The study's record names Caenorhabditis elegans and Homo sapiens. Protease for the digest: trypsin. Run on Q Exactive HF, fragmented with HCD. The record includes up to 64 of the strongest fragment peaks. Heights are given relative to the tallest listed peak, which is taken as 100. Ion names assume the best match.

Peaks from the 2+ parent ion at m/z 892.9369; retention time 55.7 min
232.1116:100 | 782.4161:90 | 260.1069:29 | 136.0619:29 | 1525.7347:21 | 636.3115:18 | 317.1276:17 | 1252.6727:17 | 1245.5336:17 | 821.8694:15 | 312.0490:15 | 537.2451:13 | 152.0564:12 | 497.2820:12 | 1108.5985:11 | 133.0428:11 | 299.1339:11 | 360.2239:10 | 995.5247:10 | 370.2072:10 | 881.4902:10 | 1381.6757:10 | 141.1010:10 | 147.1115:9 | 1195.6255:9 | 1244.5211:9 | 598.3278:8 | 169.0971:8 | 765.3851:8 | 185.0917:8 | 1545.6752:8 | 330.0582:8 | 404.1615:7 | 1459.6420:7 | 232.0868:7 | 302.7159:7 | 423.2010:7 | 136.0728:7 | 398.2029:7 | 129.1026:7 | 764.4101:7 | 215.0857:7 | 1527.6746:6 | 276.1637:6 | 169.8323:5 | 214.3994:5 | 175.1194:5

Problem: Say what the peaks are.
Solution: 129.1026 (y(1)-H2O); 133.0428 (a(1)); 147.1115 (y(1)); 185.0917 (PS internal); 232.1116 (a(2)); 260.1069 (b(2)); 317.1276 (b(3)); 360.2239 (y(3)); 398.2029 (NVPS internal); 404.1615 (b(4)); 423.2010 (PSTH internal); 497.2820 (y(4)); 598.3278 (y(5)); 636.3115 (PSTHNV internal); 764.4101 (y(7)-H2O); 765.3851 (y(7)-NH3); 782.4161 (y(7)); 881.4902 (y(8)); 995.5247 (y(9)); 1108.5985 (y(10)); 1195.6255 (y(11)); 1252.6727 (y(12)); 1525.7347 (y(15))

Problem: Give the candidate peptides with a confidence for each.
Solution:
* C[+57.0215]VGSEGSLNVPSTHNVK - 99%

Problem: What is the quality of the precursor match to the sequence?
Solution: m/z calculated: 892.9334. Resulting error: +3.9 ppm.

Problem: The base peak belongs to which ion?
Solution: m/z 232.1116, ion a(2), the first 2 residues (CV), charge 1+, minus CO.

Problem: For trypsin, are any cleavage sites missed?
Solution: Zero.